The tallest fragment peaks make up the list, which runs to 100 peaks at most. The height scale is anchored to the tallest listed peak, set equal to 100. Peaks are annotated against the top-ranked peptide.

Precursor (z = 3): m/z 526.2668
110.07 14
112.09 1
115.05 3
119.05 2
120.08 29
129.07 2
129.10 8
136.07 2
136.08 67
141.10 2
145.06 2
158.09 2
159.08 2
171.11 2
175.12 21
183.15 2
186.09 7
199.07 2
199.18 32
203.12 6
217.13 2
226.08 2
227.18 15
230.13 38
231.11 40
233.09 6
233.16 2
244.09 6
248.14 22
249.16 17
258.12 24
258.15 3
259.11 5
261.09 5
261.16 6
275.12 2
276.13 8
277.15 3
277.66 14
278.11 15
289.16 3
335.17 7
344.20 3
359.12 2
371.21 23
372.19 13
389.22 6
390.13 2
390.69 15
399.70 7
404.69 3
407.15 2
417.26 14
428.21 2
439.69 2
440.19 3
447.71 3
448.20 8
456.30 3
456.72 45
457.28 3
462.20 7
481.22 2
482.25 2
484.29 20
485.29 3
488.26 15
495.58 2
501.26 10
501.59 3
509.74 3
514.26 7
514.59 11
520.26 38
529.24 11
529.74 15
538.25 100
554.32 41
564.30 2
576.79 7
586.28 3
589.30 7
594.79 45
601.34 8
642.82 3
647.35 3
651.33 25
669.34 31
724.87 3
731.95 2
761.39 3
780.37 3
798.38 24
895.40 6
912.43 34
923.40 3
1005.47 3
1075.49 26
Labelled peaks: {"y1": 175.12, "y3": 554.32, "y3 2+": 277.66, "y4": 669.34, "y4 2+": 335.17, "y5": 798.38, "y5 2+": 399.70, "y6": 912.43, "y6 2+": 456.72, "y7": 1075.49, "y7 2+": 538.25, "y8 2+": 594.79, "y9 2+": 651.33, "y10 2+": 724.87, "b2": 276.13, "b3": 389.22, "y1-NH3": 158.09, "y5-H2O": 780.37, "y5-H2O 2+": 390.69, "y6-NH3": 895.40, "y6-H2O 2+": 447.71, "y6-NH3 2+": 448.20, "y7-H2O 2+": 529.24, "y7-NH3 2+": 529.74, "y8-NH3 2+": 586.28, "y9-NH3 2+": 642.82, "b2-H2O": 258.12, "b2-NH3": 259.11, "b3-H2O": 371.21, "b3-NH3": 372.19, "b4-H2O": 484.29, "b5-H2O": 647.35, "b6-H2O": 761.39, "b8-H2O": 1005.47, "a2": 248.14, "precursor-H2O 3+": 520.26, "int(LI-CO)": 199.18, "int(NE-H2O)": 226.08, "int(LI)": 227.18, "int(FL-CO)": 233.16, "int(NE)": 244.09, "int(IY-CO)": 249.16, "int(FL)": 261.16, "int(IY)": 277.15, "int(YN)": 278.11, "int(NED)": 359.12, "int(YNE)": 407.15, "imm. H": 110.07, "imm. R-NH3": 112.09, "imm. F": 120.08, "imm. Y": 136.08}
Call: QFLIYNEDHK[GG]R
ID confidence: high
PTMs: a diglycine remnant of ubiquitin on K10
Chemical formula: C70H105N21O21
Monoisotopic mass: 1575.7794 Da
Precursor error: -0.5 ppm
Matched intensity: 77%
Backbone bonds with an ion: 9 of 10
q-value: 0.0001
From protein: Macrophage mannose receptor 1 (Mrc1, Q61830)
Taxon: Mus musculus
Measured neutral mass: 1575.779 Da

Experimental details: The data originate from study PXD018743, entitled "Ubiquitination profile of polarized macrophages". The sample under study is from Mus musculus. Sample conditions: material: macrophages; treatment: interleukin-4; extract: K-ε-GG ubiquitin remnant peptide enrichment. The proteins were cleaved with trypsin. Setup: Q Exactive, HCD.